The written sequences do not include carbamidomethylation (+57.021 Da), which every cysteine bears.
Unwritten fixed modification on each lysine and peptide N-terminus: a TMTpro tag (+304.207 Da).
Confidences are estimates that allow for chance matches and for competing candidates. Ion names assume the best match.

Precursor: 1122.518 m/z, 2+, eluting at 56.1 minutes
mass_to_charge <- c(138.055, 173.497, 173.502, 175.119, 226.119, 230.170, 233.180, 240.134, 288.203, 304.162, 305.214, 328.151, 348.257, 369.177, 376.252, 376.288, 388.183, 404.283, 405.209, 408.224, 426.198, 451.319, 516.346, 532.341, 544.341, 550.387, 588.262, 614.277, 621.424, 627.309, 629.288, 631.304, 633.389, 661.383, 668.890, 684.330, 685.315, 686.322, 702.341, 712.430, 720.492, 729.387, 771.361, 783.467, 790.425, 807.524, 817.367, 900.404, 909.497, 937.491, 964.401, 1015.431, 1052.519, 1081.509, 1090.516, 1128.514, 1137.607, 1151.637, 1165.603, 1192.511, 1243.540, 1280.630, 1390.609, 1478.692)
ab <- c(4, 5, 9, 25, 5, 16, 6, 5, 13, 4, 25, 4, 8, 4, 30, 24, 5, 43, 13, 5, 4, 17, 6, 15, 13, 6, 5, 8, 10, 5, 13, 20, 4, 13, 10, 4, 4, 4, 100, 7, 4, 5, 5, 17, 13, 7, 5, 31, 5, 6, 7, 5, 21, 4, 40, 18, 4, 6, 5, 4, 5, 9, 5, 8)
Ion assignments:
175.119  y(1)
304.162  y(2)
305.214  intact tag
328.151  internal PET
376.288  a(1)
388.183  y(3)-NH3
404.283  b(1)
405.209  y(3)
532.341  b(2)
614.277  y(5)-NH3
631.304  y(5)
633.389  a(3)
661.383  b(3)
684.330  y(6)-H2O
685.315  y(6)-NH3
702.341  y(6)
790.425  b(4)
817.367  y(7)
900.404  y(8)-CH4SO
909.497  a(5)
937.491  b(5)
964.401  y(8)
1015.431  y(9)-CH4SO
1052.519  b(6)
1090.516  precursor-CH4SO(2+)
1128.514  y(10)-CH4SO
1137.607  a(7)
1165.603  b(7)
1192.511  y(10)
1243.540  y(11)-CH4SO
1280.630  b(8)
1390.609  y(12)-CH4SO
1478.692  b(10)-CH4SO
Best hit: VQEEFDIDM(ox)DAPETER
Assignment confidence: 0.99
Molecular formula: C88[13C]7H147N21[15N]2O37S
Matched intensity: 66%
Bonds covered: 14 of 15
Measured neutral mass: 2243.021 Da

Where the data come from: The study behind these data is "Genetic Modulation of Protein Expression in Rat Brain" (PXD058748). Species sampled: Rattus norvegicus. Sample conditions: material: whole brain. Protein cleavage by trypsin. Mass spectrometer Orbitrap Fusion, fragmentation HCD.